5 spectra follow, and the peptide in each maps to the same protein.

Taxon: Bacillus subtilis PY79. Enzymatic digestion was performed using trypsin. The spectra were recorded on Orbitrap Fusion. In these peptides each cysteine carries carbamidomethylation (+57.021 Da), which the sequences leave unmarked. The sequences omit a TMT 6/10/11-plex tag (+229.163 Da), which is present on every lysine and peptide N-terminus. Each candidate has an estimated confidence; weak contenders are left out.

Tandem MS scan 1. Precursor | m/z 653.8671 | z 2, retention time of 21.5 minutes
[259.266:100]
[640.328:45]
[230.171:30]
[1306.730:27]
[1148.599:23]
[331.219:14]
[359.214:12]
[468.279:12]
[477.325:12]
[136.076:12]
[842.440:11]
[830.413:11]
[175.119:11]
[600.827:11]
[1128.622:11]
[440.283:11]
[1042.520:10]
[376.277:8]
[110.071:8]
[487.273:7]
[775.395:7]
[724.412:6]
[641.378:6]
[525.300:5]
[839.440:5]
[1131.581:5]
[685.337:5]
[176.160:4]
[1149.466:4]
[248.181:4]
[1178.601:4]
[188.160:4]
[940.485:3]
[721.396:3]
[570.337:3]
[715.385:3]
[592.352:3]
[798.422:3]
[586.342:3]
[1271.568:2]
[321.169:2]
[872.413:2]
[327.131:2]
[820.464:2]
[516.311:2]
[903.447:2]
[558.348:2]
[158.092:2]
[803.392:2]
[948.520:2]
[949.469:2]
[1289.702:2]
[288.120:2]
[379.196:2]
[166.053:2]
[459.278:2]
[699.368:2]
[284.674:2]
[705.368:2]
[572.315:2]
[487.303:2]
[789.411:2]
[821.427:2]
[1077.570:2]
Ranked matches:
  EQVEDTK | firm, 99%
Interpreted peaks:
[259.266:100] = ?
[640.328:45] = ?
[230.171:30] = intact tag
[1306.730:27] = p
[1148.599:23] = ?
[331.219:14] = a1
[359.214:12] = b1
[468.279:12] = ?
[477.325:12] = y2
[136.076:12] = ?
[842.440:11] = ?
[830.413:11] = b5
[175.119:11] = ?
[600.827:11] = ?
[1128.622:11] = ?
[440.283:11] = ?
[1042.520:10] = ?
[376.277:8] = y1
[110.071:8] = ?
[487.273:7] = b2
[775.395:7] = ?
[724.412:6] = ?
[641.378:6] = ?
[525.300:5] = ?
[839.440:5] = ?
[1131.581:5] = ?
[685.337:5] = ?
[176.160:4] = ?
[1149.466:4] = ?
[248.181:4] = ?
[1178.601:4] = ?
[188.160:4] = ?
[940.485:3] = ?
[721.396:3] = y4
[570.337:3] = ?
[715.385:3] = b4
[592.352:3] = y3
[798.422:3] = ?
[586.342:3] = b3
[1271.568:2] = ?
[321.169:2] = ?
[872.413:2] = ?
[327.131:2] = ?
[820.464:2] = y5
[516.311:2] = ?
[903.447:2] = ?
[558.348:2] = a3
[158.092:2] = ?
[803.392:2] = ?
[948.520:2] = y6
[949.469:2] = ?
[1289.702:2] = ?
[288.120:2] = ?
[379.196:2] = ?
[166.053:2] = ?
[459.278:2] = a2
[699.368:2] = ?
[284.674:2] = ?
[705.368:2] = ?
[572.315:2] = ?
[487.303:2] = ?
[789.411:2] = ?
[821.427:2] = ?
[1077.570:2] = ?

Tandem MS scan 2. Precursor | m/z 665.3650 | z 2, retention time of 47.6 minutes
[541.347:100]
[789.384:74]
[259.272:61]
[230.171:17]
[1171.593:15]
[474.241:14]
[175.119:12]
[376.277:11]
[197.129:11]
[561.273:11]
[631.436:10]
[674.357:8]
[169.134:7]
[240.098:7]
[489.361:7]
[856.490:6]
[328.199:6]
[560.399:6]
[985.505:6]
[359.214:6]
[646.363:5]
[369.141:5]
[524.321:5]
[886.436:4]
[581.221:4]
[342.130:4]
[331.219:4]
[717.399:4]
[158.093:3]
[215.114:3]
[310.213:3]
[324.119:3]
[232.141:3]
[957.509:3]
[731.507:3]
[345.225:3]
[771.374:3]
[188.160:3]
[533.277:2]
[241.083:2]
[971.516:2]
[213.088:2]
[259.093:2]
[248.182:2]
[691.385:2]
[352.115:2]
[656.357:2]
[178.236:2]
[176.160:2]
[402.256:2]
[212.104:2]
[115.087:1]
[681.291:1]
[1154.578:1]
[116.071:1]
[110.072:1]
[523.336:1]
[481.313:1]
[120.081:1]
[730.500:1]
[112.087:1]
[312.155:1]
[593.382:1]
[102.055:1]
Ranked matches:
  EDSLDPVIGR | firm, 99%
Interpreted peaks:
[541.347:100] = y5
[789.384:74] = b5
[259.272:61] = ?
[230.171:17] = intact tag
[1171.593:15] = ?
[474.241:14] = b2
[175.119:12] = y1
[376.277:11] = ?
[197.129:11] = int PV
[561.273:11] = b3
[631.436:10] = ?
[674.357:8] = b4
[169.134:7] = int PV-CO
[240.098:7] = ?
[489.361:7] = ?
[856.490:6] = y8
[328.199:6] = y3-NH3
[560.399:6] = ?
[985.505:6] = b7
[359.214:6] = b1
[646.363:5] = a4
[369.141:5] = ?
[524.321:5] = y5-NH3
[886.436:4] = b6
[581.221:4] = ?
[342.130:4] = ?
[331.219:4] = a1
[717.399:4] = ?
[158.093:3] = y1-NH3
[215.114:3] = y2-NH3
[310.213:3] = int PVI
[324.119:3] = ?
[232.141:3] = y2
[957.509:3] = a7
[731.507:3] = ?
[345.225:3] = y3
[771.374:3] = b5-H2O
[188.160:3] = ?
[533.277:2] = a3
[241.083:2] = ?
[971.516:2] = y9
[213.088:2] = int DP
[259.093:2] = ?
[248.182:2] = ?
[691.385:2] = ?
[352.115:2] = ?
[656.357:2] = p-H2O²⁺
[178.236:2] = ?
[176.160:2] = ?
[402.256:2] = ?
[212.104:2] = ?
[115.087:1] = ?
[681.291:1] = ?
[1154.578:1] = ?
[116.071:1] = ?
[110.072:1] = ?
[523.336:1] = ?
[481.313:1] = ?
[120.081:1] = ?
[730.500:1] = ?
[112.087:1] = immonium R-NH3
[312.155:1] = int DPV
[593.382:1] = ?
[102.055:1] = immonium E

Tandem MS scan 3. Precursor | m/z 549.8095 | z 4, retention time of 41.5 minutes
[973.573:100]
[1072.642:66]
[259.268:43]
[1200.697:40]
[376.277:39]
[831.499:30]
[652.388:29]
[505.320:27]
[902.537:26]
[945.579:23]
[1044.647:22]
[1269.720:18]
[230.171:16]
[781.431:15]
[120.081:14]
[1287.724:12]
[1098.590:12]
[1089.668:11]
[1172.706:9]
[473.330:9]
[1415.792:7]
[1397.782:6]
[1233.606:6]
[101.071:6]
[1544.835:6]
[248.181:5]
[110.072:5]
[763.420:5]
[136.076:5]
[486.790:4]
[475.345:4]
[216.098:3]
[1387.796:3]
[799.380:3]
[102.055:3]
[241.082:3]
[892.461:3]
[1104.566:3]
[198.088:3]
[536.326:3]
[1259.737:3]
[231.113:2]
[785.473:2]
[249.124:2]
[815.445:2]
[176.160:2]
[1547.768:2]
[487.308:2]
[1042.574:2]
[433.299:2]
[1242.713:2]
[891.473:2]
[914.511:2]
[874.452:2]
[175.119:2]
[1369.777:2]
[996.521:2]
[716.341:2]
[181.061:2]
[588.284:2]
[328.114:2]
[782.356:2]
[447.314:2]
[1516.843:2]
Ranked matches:
  EKDAAVQSQEFEK | firm, 99%
Interpreted peaks:
[973.573:100] = b5
[1072.642:66] = b6
[259.268:43] = ?
[1200.697:40] = b7
[376.277:39] = y1
[831.499:30] = b3
[652.388:29] = y3
[505.320:27] = y2
[902.537:26] = b4
[945.579:23] = a5
[1044.647:22] = a6
[1269.720:18] = b8-H2O
[230.171:16] = intact tag
[781.431:15] = y4
[120.081:14] = immonium F
[1287.724:12] = b8
[1098.590:12] = ?
[1089.668:11] = ?
[1172.706:9] = a7
[473.330:9] = ?
[1415.792:7] = b9
[1397.782:6] = b9-H2O
[1233.606:6] = ?
[101.071:6] = immonium Q
[1544.835:6] = b10
[248.181:5] = ?
[110.072:5] = ?
[763.420:5] = y4-H2O
[136.076:5] = ?
[486.790:4] = ?
[475.345:4] = ?
[216.098:3] = int QS
[1387.796:3] = a9
[799.380:3] = ?
[102.055:3] = immonium E
[241.082:3] = ?
[892.461:3] = y5-NH3
[1104.566:3] = ?
[198.088:3] = int QS-H2O
[536.326:3] = ?
[1259.737:3] = a8
[231.113:2] = ?
[785.473:2] = ?
[249.124:2] = ?
[815.445:2] = ?
[176.160:2] = ?
[1547.768:2] = ?
[487.308:2] = y2-H2O
[1042.574:2] = ?
[433.299:2] = ?
[1242.713:2] = ?
[891.473:2] = y5-H2O
[914.511:2] = ?
[874.452:2] = ?
[175.119:2] = ?
[1369.777:2] = ?
[996.521:2] = y6
[716.341:2] = ?
[181.061:2] = ?
[588.284:2] = ?
[328.114:2] = ?
[782.356:2] = ?
[447.314:2] = ?
[1516.843:2] = a10

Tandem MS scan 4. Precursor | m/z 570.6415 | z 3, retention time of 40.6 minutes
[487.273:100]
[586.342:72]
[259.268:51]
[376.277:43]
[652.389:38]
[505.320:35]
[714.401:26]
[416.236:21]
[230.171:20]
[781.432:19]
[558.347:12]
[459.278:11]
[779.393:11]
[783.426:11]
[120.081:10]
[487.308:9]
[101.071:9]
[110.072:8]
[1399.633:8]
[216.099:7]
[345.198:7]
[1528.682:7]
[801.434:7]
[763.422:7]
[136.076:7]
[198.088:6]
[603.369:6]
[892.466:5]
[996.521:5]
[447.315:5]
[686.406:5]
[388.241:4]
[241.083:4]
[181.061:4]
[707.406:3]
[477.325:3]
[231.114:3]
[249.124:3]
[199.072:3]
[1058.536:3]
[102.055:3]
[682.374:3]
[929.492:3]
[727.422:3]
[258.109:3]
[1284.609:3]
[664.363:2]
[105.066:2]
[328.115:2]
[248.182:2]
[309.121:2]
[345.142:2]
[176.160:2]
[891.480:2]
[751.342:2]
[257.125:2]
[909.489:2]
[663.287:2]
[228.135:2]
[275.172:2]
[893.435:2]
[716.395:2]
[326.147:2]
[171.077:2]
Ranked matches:
  DAAVQSQEFEK | firm, 99%
Interpreted peaks:
[487.273:100] = b3
[586.342:72] = b4
[259.268:51] = ?
[376.277:43] = y1
[652.389:38] = y3
[505.320:35] = y2
[714.401:26] = b5
[416.236:21] = b2
[230.171:20] = intact tag
[781.432:19] = y4
[558.347:12] = a4
[459.278:11] = a3
[779.393:11] = ?
[783.426:11] = b6-H2O
[120.081:10] = immonium F
[487.308:9] = y2-H2O
[101.071:9] = immonium Q
[110.072:8] = ?
[1399.633:8] = ?
[216.099:7] = int QS
[345.198:7] = b1
[1528.682:7] = ?
[801.434:7] = b6
[763.422:7] = y4-H2O
[136.076:7] = ?
[198.088:6] = int QS-H2O
[603.369:6] = ?
[892.466:5] = y5-NH3
[996.521:5] = y6
[447.315:5] = ?
[686.406:5] = a5
[388.241:4] = a2
[241.083:4] = ?
[181.061:4] = ?
[707.406:3] = ?
[477.325:3] = ?
[231.114:3] = ?
[249.124:3] = ?
[199.072:3] = ?
[1058.536:3] = b8
[102.055:3] = immonium E
[682.374:3] = ?
[929.492:3] = b7
[727.422:3] = ?
[258.109:3] = int QE
[1284.609:3] = ?
[664.363:2] = ?
[105.066:2] = ?
[328.115:2] = ?
[248.182:2] = ?
[309.121:2] = ?
[345.142:2] = int SQE
[176.160:2] = ?
[891.480:2] = y5-H2O
[751.342:2] = ?
[257.125:2] = ?
[909.489:2] = y5
[663.287:2] = ?
[228.135:2] = int VQ
[275.172:2] = ?
[893.435:2] = ?
[716.395:2] = ?
[326.147:2] = ?
[171.077:2] = ?

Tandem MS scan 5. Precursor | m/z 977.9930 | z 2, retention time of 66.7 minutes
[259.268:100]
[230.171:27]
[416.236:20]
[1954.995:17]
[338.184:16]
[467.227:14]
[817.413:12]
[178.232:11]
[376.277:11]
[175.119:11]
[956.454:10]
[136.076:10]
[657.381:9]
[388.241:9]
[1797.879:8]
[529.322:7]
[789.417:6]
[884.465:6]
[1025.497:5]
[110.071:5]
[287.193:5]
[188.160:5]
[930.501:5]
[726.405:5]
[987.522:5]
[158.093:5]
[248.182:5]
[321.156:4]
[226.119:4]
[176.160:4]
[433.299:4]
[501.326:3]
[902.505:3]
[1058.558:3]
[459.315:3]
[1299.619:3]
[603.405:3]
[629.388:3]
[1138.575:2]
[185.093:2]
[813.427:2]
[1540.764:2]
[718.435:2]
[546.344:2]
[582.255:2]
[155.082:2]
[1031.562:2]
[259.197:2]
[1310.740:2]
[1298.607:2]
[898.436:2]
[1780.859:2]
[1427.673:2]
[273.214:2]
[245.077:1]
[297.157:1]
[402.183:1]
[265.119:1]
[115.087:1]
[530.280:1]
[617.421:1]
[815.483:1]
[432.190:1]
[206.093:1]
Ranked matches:
  GELQCIGATTLDEYR | firm, 99%
Interpreted peaks:
[259.268:100] = ?
[230.171:27] = intact tag
[416.236:20] = b2
[1954.995:17] = p
[338.184:16] = y2
[467.227:14] = y3
[817.413:12] = b5
[178.232:11] = ?
[376.277:11] = ?
[175.119:11] = y1
[956.454:10] = ?
[136.076:10] = immonium Y
[657.381:9] = b4
[388.241:9] = a2
[1797.879:8] = ?
[529.322:7] = b3
[789.417:6] = a5
[884.465:6] = ?
[1025.497:5] = y9
[110.071:5] = ?
[287.193:5] = b1
[188.160:5] = ?
[930.501:5] = b6
[726.405:5] = ?
[987.522:5] = b7
[158.093:5] = y1-NH3
[248.182:5] = ?
[321.156:4] = y2-NH3
[226.119:4] = ?
[176.160:4] = ?
[433.299:4] = ?
[501.326:3] = a3
[902.505:3] = a6
[1058.558:3] = b8
[459.315:3] = ?
[1299.619:3] = ?
[603.405:3] = ?
[629.388:3] = a4
[1138.575:2] = y10
[185.093:2] = ?
[813.427:2] = ?
[1540.764:2] = ?
[718.435:2] = ?
[546.344:2] = ?
[582.255:2] = y4
[155.082:2] = ?
[1031.562:2] = ?
[259.197:2] = a1
[1310.740:2] = ?
[1298.607:2] = y11
[898.436:2] = ?
[1780.859:2] = b14
[1427.673:2] = ?
[273.214:2] = ?
[245.077:1] = ?
[297.157:1] = ?
[402.183:1] = int LQC
[265.119:1] = ?
[115.087:1] = ?
[530.280:1] = ?
[617.421:1] = ?
[815.483:1] = ?
[432.190:1] = ?
[206.093:1] = ?

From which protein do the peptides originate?
Negative regulator of genetic competence ClpC/MecB (clpC, P37571).

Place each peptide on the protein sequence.
EDSLDPVIGR (176-185), GELQCIGATTLDEYR (307-321), EKDAAVQSQEFEK (426-438), DAAVQSQEFEK (428-438), EQVEDTK (451-457).

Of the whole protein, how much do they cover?
Covered: 45 of 810 residues = 6%.